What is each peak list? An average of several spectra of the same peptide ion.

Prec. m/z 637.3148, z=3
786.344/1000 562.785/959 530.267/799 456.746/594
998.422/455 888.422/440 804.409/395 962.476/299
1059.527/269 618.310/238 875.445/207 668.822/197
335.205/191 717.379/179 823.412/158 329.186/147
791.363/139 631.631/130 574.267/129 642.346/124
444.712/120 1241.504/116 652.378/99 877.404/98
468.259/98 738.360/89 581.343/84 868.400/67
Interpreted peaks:
786.34	b7
562.79	y11++
456.75	y9++
998.42	b9
668.82	y13++
335.21	y6++
823.41	y16-NH3++
329.19	y3
791.36	b15++
631.63	p-NH3+++
574.27	b5
1241.50	b12
652.38	y6-NH3
468.26	y4-NH3
738.36	y14-NH3++
581.34	y5-NH3
868.40	b17++
Interpretation: SC[+57.0215]AVRPDPDAGDALRPGR (prob. 90%)
Molecular formula: C77H128N28O27S
Explained intensity: 60%
Cleavages seen: 6 of 17

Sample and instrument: Biological source: Zea mays. For these spectra the fragmentation method was CID.